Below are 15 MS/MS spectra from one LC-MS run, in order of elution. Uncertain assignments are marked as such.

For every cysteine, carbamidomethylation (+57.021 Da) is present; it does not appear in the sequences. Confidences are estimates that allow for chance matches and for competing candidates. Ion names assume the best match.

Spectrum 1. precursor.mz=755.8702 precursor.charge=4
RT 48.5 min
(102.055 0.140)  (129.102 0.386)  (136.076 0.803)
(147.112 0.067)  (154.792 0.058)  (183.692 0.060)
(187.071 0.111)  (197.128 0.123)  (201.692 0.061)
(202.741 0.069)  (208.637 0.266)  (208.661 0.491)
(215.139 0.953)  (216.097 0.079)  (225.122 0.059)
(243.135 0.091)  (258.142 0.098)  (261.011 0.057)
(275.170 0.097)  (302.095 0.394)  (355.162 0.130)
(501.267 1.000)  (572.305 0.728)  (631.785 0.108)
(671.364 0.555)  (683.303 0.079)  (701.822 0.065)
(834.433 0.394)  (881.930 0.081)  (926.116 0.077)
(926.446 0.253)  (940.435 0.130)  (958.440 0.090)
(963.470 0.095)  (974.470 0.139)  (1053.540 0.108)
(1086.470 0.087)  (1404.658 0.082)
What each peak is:
| m/z | ion |
|---|---|
| 147.112 | y1 +K |
| 275.170 | y2 +Q |
| 501.267 | y4 +PE |
| 572.305 | y5 +A |
| 671.364 | y6 +V |
| 834.433 | y7 +Y |
| 963.470 | y8 +E |
| 1404.658 | y12 |
| 974.470 | y18²⁺ |
| 926.116 | y25³⁺ |
| 243.135 | b2 +EI |
| 958.440 | b8 |
| 129.102 | y1-H2O |
| 258.142 | y2-NH3 |
| 225.122 | b2-H2O |
| 683.303 | b6-H2O |
| 940.435 | b8-H2O |
| 1053.540 | b9-H2O |
| 102.055 | a1 |
| 215.139 | a2 |
| 187.071 | internal GE |
| 216.097 | internal SQ |
| 355.162 | internal PEQ |
| 136.076 | immonium Y |
| 926.446 | y25³⁺ iso1 |
Leading candidate: EISQNEKELGEASAKPSEQEYVAPEQK picked at isotope +2
Probability: 90%

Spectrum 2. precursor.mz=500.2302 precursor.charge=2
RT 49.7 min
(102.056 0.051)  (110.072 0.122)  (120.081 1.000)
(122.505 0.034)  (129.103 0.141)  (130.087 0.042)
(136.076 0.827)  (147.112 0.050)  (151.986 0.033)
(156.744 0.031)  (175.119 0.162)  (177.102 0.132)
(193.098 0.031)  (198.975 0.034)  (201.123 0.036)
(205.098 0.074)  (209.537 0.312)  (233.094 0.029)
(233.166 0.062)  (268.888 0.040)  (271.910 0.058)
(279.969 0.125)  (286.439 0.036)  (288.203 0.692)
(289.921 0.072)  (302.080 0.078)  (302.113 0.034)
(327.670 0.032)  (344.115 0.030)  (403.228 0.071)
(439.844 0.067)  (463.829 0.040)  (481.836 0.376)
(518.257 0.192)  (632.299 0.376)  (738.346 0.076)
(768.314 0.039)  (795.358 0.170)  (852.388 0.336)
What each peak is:
| m/z | ion |
|---|---|
| 175.119 | y1 +R |
| 288.203 | y2 +I |
| 403.228 | y3 +D |
| 518.257 | y4 +N[+0.9840] |
| 632.299 | y5 +N |
| 795.358 | y6 +Y |
| 852.388 | y7 +G |
| 205.098 | b2 +FG |
| 177.102 | a2 |
| 120.081 | immonium F |
| 136.076 | immonium Y |
Leading candidate: FGYNN[+0.9840]DIR
Probability: 95%

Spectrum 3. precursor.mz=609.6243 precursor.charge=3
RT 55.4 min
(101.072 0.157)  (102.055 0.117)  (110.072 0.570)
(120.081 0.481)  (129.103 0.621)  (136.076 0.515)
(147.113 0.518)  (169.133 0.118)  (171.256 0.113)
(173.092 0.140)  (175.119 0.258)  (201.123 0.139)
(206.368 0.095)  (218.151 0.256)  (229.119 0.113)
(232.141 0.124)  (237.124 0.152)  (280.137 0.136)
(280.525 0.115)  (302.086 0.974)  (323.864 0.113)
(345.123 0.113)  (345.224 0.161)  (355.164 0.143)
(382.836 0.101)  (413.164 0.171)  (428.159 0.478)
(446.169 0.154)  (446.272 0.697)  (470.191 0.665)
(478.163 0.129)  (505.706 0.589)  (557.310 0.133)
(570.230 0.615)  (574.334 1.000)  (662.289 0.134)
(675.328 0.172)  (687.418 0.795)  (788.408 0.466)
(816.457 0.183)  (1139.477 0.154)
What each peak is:
| m/z | ion |
|---|---|
| 175.119 | y1 +R |
| 232.141 | y2 +G |
| 345.224 | y3 +L |
| 446.272 | y4 +T |
| 574.334 | y5 +Q |
| 687.418 | y6 +I |
| 816.457 | y7 +E |
| 413.164 | b8²⁺ |
| 470.191 | b9²⁺ +N |
| 505.706 | b10²⁺ +A |
| 570.230 | b11²⁺ +E |
| 557.310 | y5-NH3 |
| 101.072 | immonium Q |
| 102.055 | immonium E |
| 110.072 | immonium H |
| 120.081 | immonium F |
Leading candidate: GSSHDHGFNAEIQTLGR picked at isotope +1
Probability: 99%

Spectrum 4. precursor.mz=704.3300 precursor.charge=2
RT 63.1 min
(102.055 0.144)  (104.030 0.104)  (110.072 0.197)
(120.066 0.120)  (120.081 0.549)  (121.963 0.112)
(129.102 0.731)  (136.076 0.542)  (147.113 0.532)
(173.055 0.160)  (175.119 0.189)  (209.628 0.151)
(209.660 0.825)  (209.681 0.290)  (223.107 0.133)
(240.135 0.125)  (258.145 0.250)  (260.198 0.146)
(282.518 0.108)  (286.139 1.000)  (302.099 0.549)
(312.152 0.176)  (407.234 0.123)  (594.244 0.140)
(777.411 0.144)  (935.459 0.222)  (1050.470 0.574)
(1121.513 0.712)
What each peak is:
| m/z | ion |
|---|---|
| 147.113 | y1 +K |
| 260.198 | y2 +I |
| 407.234 | y3 +M[+15.9949] |
| 935.459 | y8 |
| 1050.470 | y9 +D |
| 1121.513 | y10 +A |
| 173.055 | b2 +DG |
| 286.139 | b3 +L |
| 129.102 | y1-H2O |
| 258.145 | a3 |
| 302.099 | internal ADD |
Leading candidate: DGLADDDANLM[+15.9949]IK picked at isotope +1
Probability: 99%

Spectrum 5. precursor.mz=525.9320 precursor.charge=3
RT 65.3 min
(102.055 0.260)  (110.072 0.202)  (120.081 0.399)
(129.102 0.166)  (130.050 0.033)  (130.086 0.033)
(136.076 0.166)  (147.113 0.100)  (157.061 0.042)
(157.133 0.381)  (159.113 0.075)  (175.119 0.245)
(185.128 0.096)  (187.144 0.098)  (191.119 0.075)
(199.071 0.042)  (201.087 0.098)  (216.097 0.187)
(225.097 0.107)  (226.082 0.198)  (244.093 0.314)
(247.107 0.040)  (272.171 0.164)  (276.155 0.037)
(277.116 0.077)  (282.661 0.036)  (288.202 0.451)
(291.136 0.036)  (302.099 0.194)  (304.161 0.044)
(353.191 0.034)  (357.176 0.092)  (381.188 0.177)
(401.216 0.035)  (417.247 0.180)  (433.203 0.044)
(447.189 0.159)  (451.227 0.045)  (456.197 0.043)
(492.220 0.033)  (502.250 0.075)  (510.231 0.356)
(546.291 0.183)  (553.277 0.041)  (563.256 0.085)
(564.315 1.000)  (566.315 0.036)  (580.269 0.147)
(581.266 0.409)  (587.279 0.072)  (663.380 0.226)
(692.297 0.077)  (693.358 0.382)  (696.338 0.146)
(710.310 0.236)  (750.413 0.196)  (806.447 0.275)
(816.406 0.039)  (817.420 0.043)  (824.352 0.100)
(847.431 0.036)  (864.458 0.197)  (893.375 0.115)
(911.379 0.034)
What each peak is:
| m/z | ion |
|---|---|
| 175.119 | y1 +R |
| 288.202 | y2 +L |
| 417.247 | y3 +E |
| 564.315 | y4 +F |
| 282.661 | y4²⁺ |
| 663.380 | y5 +V |
| 750.413 | y6 +S |
| 864.458 | y7 +N |
| 225.097 | b2 +HS |
| 381.188 | b4 +GV |
| 510.231 | b5 +E |
| 581.266 | b6 +A |
| 291.136 | b6²⁺ |
| 710.310 | b7 +E |
| 824.352 | b8 +N |
| 911.379 | b9 +S |
| 456.197 | b9²⁺ |
| 847.431 | y7-NH3 |
| 492.220 | b5-H2O |
| 563.256 | b6-H2O |
| 692.297 | b7-H2O |
| 893.375 | b9-H2O |
| 447.189 | b9-H2O²⁺ |
| 353.191 | a4 |
| 201.087 | internal EA |
| 216.097 | internal EN-CO |
| 226.082 | internal EN-H2O |
| 244.093 | internal EN |
| 277.116 | internal FE |
| 357.176 | internal GVEA |
| 102.055 | immonium E |
| 110.072 | immonium H |
| 120.081 | immonium F |
Leading candidate: HSGVEAENSVFELR picked at isotope +2
Probability: 90%

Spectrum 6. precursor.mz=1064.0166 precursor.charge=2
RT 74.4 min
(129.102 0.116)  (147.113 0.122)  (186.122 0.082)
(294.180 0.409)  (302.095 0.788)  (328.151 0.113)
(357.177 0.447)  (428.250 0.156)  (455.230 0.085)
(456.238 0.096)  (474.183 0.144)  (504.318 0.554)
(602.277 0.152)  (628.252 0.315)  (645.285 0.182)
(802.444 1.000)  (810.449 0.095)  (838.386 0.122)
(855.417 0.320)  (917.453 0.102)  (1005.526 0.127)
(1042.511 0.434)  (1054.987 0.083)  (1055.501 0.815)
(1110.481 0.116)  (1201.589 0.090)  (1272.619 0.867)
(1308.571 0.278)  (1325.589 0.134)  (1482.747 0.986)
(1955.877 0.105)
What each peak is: no ion series assigned
Leading candidate: not identified

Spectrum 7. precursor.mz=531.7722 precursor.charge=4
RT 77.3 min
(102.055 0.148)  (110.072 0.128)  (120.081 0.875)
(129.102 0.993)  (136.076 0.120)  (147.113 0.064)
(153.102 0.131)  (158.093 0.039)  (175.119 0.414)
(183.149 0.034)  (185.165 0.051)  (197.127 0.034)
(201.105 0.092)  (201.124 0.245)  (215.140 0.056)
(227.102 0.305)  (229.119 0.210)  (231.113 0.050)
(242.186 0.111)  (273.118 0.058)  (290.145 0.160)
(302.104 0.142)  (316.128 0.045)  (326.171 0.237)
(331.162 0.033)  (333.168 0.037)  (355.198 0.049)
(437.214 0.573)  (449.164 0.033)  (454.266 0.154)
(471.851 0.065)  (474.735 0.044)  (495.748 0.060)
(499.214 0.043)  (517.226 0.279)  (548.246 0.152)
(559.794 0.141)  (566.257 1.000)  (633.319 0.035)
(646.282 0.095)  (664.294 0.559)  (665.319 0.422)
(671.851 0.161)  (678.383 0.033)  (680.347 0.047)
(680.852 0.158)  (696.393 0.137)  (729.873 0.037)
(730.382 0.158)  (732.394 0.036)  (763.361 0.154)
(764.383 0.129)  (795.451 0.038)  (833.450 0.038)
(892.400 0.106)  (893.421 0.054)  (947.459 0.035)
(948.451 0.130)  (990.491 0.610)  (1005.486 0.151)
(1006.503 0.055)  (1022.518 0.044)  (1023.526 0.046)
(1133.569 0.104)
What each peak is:
| m/z | ion |
|---|---|
| 175.119 | y1 +R |
| 290.145 | y2 +D |
| 437.214 | y3 +F |
| 566.257 | y4 +E |
| 665.319 | y5 +V |
| 333.168 | y5²⁺ |
| 764.383 | y6 +V |
| 893.421 | y7 +E |
| 990.491 | y8 +P |
| 495.748 | y8²⁺ |
| 559.794 | y9²⁺ +K |
| 680.852 | y11²⁺ +EL |
| 730.382 | y12²⁺ +V |
| 331.162 | b3 +KSD |
| 517.226 | b5 +EG |
| 664.294 | b6 +F |
| 763.361 | b7 +V |
| 892.400 | b8 +E |
| 1005.486 | b9 +L |
| 1133.569 | b10 +K |
| 680.347 | b12²⁺ +PE |
| 729.873 | b13²⁺ +V |
| 158.093 | y1-NH3 |
| 273.118 | y2-NH3 |
| 548.246 | y4-H2O |
| 671.851 | y11-H2O²⁺ |
| 499.214 | b5-H2O |
| 646.282 | b6-H2O |
| 201.124 | internal VE-CO |
| 227.102 | internal PE |
| 229.119 | internal VE |
| 242.186 | internal LK |
| 326.171 | internal PEV |
| 355.198 | internal KPE |
| 449.164 | internal DEGF |
| 454.266 | internal KPEV |
| 102.055 | immonium E |
| 120.081 | immonium F |
Leading candidate: KSDEGFVELKPEVVEFDR picked at isotope +1
Probability: 99%

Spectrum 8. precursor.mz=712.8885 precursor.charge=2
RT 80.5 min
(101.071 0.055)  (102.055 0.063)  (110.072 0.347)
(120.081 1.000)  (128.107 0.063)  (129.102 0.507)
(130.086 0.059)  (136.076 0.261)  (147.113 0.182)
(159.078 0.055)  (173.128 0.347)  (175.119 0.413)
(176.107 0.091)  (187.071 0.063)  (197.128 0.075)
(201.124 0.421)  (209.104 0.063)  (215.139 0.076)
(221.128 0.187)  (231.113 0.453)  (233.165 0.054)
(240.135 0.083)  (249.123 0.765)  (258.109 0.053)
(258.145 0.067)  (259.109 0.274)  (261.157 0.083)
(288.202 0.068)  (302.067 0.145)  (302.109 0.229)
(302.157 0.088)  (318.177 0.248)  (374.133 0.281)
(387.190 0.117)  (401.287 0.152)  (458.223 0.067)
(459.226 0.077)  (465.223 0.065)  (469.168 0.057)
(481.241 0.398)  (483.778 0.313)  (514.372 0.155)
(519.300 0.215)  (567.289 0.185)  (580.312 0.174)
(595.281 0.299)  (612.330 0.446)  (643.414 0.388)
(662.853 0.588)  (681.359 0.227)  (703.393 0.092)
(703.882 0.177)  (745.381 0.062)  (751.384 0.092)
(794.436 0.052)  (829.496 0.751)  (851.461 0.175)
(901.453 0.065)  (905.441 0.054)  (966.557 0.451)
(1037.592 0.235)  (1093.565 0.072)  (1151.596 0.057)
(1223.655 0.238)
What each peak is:
| m/z | ion |
|---|---|
| 175.119 | y1 +R |
| 288.202 | y2 +L |
| 401.287 | y3 +L |
| 514.372 | y4 +I |
| 643.414 | y5 +E |
| 829.496 | y6 +W |
| 966.557 | y7 +H |
| 483.778 | y7²⁺ |
| 1037.592 | y8 +A |
| 519.300 | y8²⁺ |
| 1223.655 | y10 +GE |
| 612.330 | y10²⁺ |
| 662.853 | y11²⁺ +T |
| 201.124 | b2 +VT |
| 258.145 | b3 +G |
| 387.190 | b4 +E |
| 458.223 | b5 +A |
| 595.281 | b6 +H |
| 240.135 | b3-H2O |
| 173.128 | a2 |
| 567.289 | a6 |
| 703.393 | precursor-H2O²⁺ |
| 703.882 | precursor-NH3²⁺ |
| 159.078 | internal TG |
| 187.071 | internal GE |
| 209.104 | internal AH |
| 258.109 | internal GEA |
| 102.055 | immonium E |
| 110.072 | immonium H |
Leading candidate: VTGEAHWEILLR picked at isotope +1
Probability: 99%

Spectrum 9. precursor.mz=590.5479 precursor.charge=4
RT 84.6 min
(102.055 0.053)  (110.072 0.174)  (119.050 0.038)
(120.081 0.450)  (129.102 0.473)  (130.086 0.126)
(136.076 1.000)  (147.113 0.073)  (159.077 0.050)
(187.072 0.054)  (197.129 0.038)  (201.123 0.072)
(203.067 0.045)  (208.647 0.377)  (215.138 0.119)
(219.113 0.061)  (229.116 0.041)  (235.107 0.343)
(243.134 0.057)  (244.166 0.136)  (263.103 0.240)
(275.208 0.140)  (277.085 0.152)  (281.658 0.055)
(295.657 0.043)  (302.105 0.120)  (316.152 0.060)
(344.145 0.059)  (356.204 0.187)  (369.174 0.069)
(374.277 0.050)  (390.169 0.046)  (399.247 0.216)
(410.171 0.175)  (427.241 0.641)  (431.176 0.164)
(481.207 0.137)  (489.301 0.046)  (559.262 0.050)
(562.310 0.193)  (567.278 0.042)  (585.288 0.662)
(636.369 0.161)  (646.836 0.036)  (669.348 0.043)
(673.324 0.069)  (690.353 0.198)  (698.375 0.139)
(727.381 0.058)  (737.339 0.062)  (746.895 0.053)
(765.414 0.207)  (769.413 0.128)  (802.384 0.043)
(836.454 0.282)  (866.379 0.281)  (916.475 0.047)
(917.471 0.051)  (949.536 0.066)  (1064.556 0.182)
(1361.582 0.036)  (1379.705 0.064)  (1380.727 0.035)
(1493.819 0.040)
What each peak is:
| m/z | ion |
|---|---|
| 147.113 | y1 +K |
| 275.208 | y2 +K |
| 374.277 | y3 +V |
| 489.301 | y4 +D |
| 636.369 | y5 +F |
| 765.414 | y6 +E |
| 836.454 | y7 +A |
| 949.536 | y8 +L |
| 1064.556 | y9 +D |
| 646.836 | y11²⁺ +DL |
| 1379.705 | y12 +S |
| 690.353 | y12²⁺ |
| 746.895 | y13²⁺ +L |
| 356.204 | b3 +RAQ |
| 427.241 | b4 +A |
| 295.657 | b5²⁺ +Y |
| 737.339 | b6 +M[+15.9949] |
| 369.174 | b6²⁺ |
| 866.379 | b7 +E |
| 129.102 | y1-H2O |
| 130.086 | y1-NH3 |
| 802.384 | b7-CH4SO |
| 399.247 | a4 |
| 201.123 | internal LS |
| 203.067 | internal SD |
| 215.138 | internal EL-CO |
| 229.116 | internal DL |
| 235.107 | internal AY |
| 243.134 | internal EL |
| 263.103 | internal FD |
| 277.085 | internal M[+15.9949]E |
| 316.152 | internal LSD |
| 344.145 | internal DLD |
| 390.169 | internal M[+15.9949]EL |
| 431.176 | internal SDLD |
| 102.055 | immonium E |
| 120.081 | immonium F |
| 136.076 | immonium Y |
Leading candidate: RAQAYM[+15.9949]ELSDLDLAEFDVKK picked at isotope +1
Probability: 99%

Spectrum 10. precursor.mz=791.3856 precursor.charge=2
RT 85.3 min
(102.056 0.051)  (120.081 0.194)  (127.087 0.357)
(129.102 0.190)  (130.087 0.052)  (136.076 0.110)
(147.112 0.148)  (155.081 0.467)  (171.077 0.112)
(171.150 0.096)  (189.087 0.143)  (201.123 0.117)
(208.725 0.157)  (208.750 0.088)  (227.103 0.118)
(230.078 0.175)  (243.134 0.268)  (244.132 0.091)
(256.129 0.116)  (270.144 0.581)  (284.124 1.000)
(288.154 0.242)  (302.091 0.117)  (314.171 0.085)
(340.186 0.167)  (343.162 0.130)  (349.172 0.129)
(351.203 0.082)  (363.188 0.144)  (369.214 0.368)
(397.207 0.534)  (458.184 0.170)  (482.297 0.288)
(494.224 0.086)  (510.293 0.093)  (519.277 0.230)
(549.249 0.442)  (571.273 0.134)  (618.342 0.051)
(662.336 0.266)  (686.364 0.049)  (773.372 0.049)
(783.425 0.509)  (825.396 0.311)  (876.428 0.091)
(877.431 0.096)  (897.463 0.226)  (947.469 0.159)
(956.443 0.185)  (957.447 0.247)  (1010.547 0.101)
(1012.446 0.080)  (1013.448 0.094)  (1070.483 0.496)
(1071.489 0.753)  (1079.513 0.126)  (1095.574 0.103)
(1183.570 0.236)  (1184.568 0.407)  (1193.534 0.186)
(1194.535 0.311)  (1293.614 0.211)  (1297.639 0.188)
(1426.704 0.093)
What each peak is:
| m/z | ion |
|---|---|
| 147.112 | y1 +K |
| 349.172 | y3 +SD |
| 519.277 | y5 +GL |
| 618.342 | y6 +V |
| 876.428 | y8 +EE |
| 947.469 | y9 +A |
| 1193.534 | y11 +DM |
| 189.087 | b2 +ST |
| 288.154 | b3 +V |
| 129.102 | y1-H2O |
| 130.087 | y1-NH3 |
| 244.132 | y2-H2O |
| 171.077 | b2-H2O |
| 270.144 | b3-H2O |
| 369.214 | b4-H2O |
| 102.056 | immonium E |
| 877.431 | y8 iso1 |
| 1194.535 | y11 iso1 |
Leading candidate: STVVDMAEEVGLSDK picked at isotope +2
Probability: 99%
Apparently also in the isolation window: GPELINMYIGESEK (2+), giving b2 155.081, b3 284.124, y3 363.188, b4 397.207, b5 510.293, y5 549.249, y6 662.336, y7 825.396, y8 956.443, y9 1070.483, y10 1183.570

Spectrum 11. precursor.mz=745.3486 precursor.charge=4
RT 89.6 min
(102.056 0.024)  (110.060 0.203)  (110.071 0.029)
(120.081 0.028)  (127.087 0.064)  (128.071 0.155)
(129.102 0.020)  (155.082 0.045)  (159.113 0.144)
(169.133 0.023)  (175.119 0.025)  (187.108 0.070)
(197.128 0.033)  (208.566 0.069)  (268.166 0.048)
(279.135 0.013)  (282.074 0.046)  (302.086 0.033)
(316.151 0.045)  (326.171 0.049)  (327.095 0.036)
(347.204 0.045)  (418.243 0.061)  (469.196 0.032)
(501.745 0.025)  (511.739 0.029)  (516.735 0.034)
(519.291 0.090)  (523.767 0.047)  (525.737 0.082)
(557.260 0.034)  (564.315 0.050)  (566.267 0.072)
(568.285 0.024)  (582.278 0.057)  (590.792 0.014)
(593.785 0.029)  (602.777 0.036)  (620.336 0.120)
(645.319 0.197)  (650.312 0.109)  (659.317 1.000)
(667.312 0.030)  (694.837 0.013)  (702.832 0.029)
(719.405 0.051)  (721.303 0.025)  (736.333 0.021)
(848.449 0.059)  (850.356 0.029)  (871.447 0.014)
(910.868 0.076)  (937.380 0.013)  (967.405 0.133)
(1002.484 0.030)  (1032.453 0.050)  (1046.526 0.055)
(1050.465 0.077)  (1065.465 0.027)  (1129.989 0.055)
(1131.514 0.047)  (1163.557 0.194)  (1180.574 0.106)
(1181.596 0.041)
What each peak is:
| m/z | ion |
|---|---|
| 175.119 | y1 +R |
| 347.204 | y3 +AT |
| 418.243 | y4 +A |
| 519.291 | y5 +T |
| 620.336 | y6 +T |
| 719.405 | y7 +V |
| 848.449 | y8 +E |
| 910.868 | b17²⁺ |
| 967.405 | b18²⁺ +I |
| 1065.465 | b20²⁺ +PV |
| 1129.989 | b21²⁺ +E |
| 102.056 | immonium E |
| 110.071 | immonium H |
| 120.081 | immonium F |
Leading candidate: SSTSMHDALMEFSGHSDIPVEVTTAATR picked at isotope +1
Probability: 90%

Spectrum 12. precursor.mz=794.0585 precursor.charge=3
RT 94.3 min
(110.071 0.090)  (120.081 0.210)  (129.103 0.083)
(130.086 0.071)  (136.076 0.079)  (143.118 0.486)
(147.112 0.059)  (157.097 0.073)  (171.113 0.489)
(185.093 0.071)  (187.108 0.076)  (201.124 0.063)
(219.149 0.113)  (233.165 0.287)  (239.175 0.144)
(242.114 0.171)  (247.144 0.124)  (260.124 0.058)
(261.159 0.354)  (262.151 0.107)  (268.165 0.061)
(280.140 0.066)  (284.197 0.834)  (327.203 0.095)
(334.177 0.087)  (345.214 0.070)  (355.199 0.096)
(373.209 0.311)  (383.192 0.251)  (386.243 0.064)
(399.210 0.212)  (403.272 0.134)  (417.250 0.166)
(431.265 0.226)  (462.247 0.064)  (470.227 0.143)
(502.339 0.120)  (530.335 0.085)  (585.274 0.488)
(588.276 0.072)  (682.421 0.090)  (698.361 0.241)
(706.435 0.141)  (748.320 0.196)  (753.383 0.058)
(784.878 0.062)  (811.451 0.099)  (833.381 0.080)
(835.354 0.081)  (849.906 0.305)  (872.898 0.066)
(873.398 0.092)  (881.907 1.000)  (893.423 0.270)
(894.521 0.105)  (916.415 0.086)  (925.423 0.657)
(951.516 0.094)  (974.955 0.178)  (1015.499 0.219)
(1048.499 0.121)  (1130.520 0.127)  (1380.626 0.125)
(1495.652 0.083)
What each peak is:
| m/z | ion |
|---|---|
| 262.151 | y2 +SR |
| 399.210 | y3 +H |
| 585.274 | y5 +GE |
| 698.361 | y6 +I |
| 1015.499 | y9 +GM[+15.9949]I |
| 1130.520 | y10 +D |
| 1380.626 | y12 +SY |
| 1495.652 | y13 +D |
| 833.381 | y15²⁺ +GL |
| 881.907 | y16²⁺ +P |
| 925.423 | y17²⁺ +S |
| 974.955 | y18²⁺ +V |
| 1048.499 | y19²⁺ +F |
| 171.113 | b2 +GI |
| 284.197 | b3 +L |
| 431.265 | b4 +F |
| 530.335 | b5 +V |
| 849.906 | y16-CH4SO²⁺ |
| 872.898 | y16-H2O²⁺ |
| 873.398 | y16-NH3²⁺ |
| 893.423 | y17-CH4SO²⁺ |
| 916.415 | y17-H2O²⁺ |
| 143.118 | a2 |
| 403.272 | a4 |
| 502.339 | a5 |
| 157.097 | internal SP-CO |
| 185.093 | internal SP |
| 187.108 | internal VS |
| 219.149 | internal FV-CO |
| 233.165 | internal LF-CO |
| 242.114 | internal SPG |
| 247.144 | internal FV |
| 261.159 | internal LF |
| 268.165 | internal PGL |
| 334.177 | internal FVS |
| 355.199 | internal SPGL |
| 383.192 | internal PGLD |
| 470.227 | internal PGLDS |
| 110.071 | immonium H |
| 120.081 | immonium F |
| 136.076 | immonium Y |
Leading candidate: GILFVSPGLDSYDGM[+15.9949]IIGEHSR picked at isotope +1
Probability: 99%

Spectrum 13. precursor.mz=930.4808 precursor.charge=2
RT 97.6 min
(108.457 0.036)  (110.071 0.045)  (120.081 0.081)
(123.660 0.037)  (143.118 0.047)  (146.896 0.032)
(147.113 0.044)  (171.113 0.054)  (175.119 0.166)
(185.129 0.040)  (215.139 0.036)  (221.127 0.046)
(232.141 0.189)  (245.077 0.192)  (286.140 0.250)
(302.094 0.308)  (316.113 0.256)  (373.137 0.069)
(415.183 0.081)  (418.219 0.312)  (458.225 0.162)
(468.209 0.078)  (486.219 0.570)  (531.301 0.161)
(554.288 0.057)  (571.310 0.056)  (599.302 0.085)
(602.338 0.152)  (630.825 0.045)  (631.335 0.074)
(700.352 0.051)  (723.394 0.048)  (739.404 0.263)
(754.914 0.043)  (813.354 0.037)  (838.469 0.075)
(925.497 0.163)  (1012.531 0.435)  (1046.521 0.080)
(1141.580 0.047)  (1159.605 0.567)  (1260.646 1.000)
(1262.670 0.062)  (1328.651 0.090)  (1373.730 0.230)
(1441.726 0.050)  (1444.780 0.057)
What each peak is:
| m/z | ion |
|---|---|
| 175.119 | y1 +R |
| 232.141 | y2 +G |
| 418.219 | y3 +W |
| 531.301 | y4 +I |
| 602.338 | y5 +A |
| 739.404 | y6 +H |
| 838.469 | y7 +V |
| 925.497 | y8 +S |
| 1012.531 | y9 +S |
| 1159.605 | y10 +F |
| 1260.646 | y11 +T |
| 630.825 | y11²⁺ |
| 1373.730 | y12 +I |
| 1444.780 | y13 +A |
| 171.113 | b2 +GL |
| 286.140 | b3 +D |
| 415.183 | b4 +E |
| 486.219 | b5 +A |
| 599.302 | b6 +I |
| 700.352 | b7 +T |
| 1328.651 | b13 |
| 1441.726 | b14 +I |
| 1141.580 | y10-H2O |
| 468.209 | b5-H2O |
| 143.118 | a2 |
| 458.225 | a5 |
| 571.310 | a6 |
| 185.129 | internal AI |
| 215.139 | internal IT |
| 245.077 | internal DE |
| 316.113 | internal DEA |
| 110.071 | immonium H |
| 120.081 | immonium F |
Leading candidate: GLDEAITFSSVHAIWGR picked at isotope +1
Probability: 99%

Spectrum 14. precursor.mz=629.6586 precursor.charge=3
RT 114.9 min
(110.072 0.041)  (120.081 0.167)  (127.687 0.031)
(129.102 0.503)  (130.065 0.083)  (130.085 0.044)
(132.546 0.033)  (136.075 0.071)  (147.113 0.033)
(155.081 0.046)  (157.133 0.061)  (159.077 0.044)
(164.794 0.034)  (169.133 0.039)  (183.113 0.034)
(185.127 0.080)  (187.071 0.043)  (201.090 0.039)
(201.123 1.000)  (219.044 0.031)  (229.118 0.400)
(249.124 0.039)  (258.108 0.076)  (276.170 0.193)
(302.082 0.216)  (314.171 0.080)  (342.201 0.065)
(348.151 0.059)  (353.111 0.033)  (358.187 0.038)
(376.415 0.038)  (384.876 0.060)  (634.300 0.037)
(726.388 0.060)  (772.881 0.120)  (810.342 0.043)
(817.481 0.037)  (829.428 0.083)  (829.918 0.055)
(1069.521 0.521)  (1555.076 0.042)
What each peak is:
| m/z | ion |
|---|---|
| 147.113 | y1 +K |
| 1069.521 | y9 |
| 772.881 | y13²⁺ |
| 829.428 | y14²⁺ +L |
| 229.118 | b2 +DI |
| 342.201 | b3 +L |
| 129.102 | y1-H2O |
| 130.085 | y1-NH3 |
| 201.123 | a2 |
| 157.133 | internal LA-CO |
| 185.127 | internal LA |
| 276.170 | internal FK |
| 314.171 | internal LAE |
| 120.081 | immonium F |
Leading candidate: DILAEFKPFFEDSSIK picked at isotope +1
Probability: 85%

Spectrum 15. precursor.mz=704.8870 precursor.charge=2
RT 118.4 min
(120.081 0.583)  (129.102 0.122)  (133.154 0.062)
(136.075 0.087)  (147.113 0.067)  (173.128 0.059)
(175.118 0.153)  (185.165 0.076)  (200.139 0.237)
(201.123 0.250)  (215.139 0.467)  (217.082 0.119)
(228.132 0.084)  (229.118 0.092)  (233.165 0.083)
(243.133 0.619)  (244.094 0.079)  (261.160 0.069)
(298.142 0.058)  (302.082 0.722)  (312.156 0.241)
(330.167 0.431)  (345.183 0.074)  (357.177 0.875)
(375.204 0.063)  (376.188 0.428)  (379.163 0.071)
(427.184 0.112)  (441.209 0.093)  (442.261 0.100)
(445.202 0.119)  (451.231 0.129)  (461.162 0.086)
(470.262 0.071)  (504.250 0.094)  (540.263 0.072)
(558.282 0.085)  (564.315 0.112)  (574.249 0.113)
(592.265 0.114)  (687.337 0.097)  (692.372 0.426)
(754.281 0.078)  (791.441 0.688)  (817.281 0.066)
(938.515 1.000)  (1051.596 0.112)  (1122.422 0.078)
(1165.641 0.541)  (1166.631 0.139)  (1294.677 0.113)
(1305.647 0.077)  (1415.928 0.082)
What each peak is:
| m/z | ion |
|---|---|
| 175.118 | y1 +R |
| 451.231 | y3 +FE |
| 564.315 | y4 +I |
| 692.372 | y5 +Q |
| 791.441 | y6 +V |
| 938.515 | y7 +F |
| 1051.596 | y8 +L |
| 1165.641 | y9 +N |
| 1294.677 | y10 +E |
| 243.133 | b2 +IE |
| 357.177 | b3 +N |
| 470.262 | b4 +L |
| 215.139 | a2 |
| 200.139 | internal NL-CO |
| 228.132 | internal NL |
| 233.165 | internal LF-CO |
| 244.094 | internal EN |
| 261.160 | internal LF |
| 375.204 | internal NLF |
| 120.081 | immonium F |
Leading candidate: IENLFVQIFER picked at isotope +1
Probability: 99%

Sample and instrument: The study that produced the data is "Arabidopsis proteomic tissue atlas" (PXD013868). The sample material stems from Arabidopsis thaliana. Proteolytic enzyme: trypsin. The peptide ions were fragmented by HCD; the mass spectrometer was Q Exactive HF.